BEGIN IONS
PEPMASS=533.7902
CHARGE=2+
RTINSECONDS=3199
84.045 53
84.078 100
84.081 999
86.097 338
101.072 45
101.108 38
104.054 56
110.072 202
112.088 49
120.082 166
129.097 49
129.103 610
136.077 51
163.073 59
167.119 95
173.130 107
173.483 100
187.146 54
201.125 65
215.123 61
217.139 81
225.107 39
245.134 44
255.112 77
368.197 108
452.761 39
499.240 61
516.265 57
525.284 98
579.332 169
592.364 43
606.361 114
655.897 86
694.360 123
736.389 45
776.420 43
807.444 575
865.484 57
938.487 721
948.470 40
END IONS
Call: KMIDRIFSG
How sure: 99%
Modified residues: none
Chemical formula: C47H79N13O13S
Explained intensity: 61%
Bond coverage: 5 of 8
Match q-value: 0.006
Protein: Serine/threonine-protein phosphatase 2A regulatory subunit B'' subunit beta (PPP2R3B, Q9Y5P8)
Position in protein: 350-358
Neutral mass: 1065.566 Da
Order not fixed by the main ion series: R5-F7, S8-G9
Fragment assignments: 84.081: immonium K-NH3, 86.097: immonium L/I, 101.108: a1, 104.054: immonium M, 112.088: immonium R-NH3, 120.082: immonium F, 163.073: y2, 217.139: MI-CO internal, 245.134: MI internal, 452.761: b7 2+, 516.265: MIDR internal, 525.284: precursor-NH3 2+, 579.332: y5, 694.360: y6, 807.444: y7, 938.487: y8

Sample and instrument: The sample under study is from Homo sapiens. Conditions of this sample: run type: fraction series; strain: SK-N-MC expressing HLA-A*02:01; material: cells; health: Ewing sarcoma; treatment: interferon gamma; dose: 100 IU/mL; time: 24 h; extract: HLA class I peptides (bb7.2 immunoprecipitation); fraction: 10. The samples were not digested with a protease. Run on Orbitrap Fusion, fragmented with HCD.